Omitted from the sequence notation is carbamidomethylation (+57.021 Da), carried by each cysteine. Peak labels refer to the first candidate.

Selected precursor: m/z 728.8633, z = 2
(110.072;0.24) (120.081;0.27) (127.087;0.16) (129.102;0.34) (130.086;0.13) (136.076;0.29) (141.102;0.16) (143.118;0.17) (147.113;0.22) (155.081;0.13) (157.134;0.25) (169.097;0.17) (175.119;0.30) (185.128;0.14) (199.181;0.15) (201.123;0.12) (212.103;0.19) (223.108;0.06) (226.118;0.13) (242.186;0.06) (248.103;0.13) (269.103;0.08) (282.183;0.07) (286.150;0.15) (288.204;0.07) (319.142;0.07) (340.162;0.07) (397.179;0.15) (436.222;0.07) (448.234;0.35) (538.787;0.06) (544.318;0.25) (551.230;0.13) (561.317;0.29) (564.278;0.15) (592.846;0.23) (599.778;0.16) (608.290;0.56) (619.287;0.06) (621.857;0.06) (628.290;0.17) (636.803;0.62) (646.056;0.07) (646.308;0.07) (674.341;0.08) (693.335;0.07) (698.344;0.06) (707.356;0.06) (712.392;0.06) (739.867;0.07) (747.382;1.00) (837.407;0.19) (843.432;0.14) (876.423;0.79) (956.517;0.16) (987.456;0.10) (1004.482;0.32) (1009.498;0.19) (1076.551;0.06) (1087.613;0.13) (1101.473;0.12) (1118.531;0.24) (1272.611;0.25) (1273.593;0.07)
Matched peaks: y1 +R = 175.119; y2 +L = 288.204; y3 +C = 448.234; y4 +I = 561.317; y6 +GE = 747.382; y7 +E = 876.423; y8 +Q = 1004.482; y9 +N = 1118.531; y10²⁺ +P = 608.290; y11 +G = 1272.611; y11²⁺ = 636.803; b2 +AL = 185.128; b10 = 1009.498; y8-NH3 = 987.456; y10-NH3²⁺ = 599.778; y11-NH3²⁺ = 628.290; b5-NH3 = 436.222; b6-NH3 = 564.278; a2 = 157.134; GP-CO internal = 127.087; GP internal = 155.081; PN internal = 212.103; PNQ internal = 340.162
Leading candidate: ALGPNQEGEICLR
Certainty: 80%
Alternatives: ALGPNQEGEICIR - 20%
Precursor neutral mass: 1455.712 Da

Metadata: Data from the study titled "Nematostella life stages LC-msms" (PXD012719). Material from Nematostella vectensis was analysed. The proteins were cleaved with trypsin. The spectra come from Q Exactive, and fragmentation was by HCD.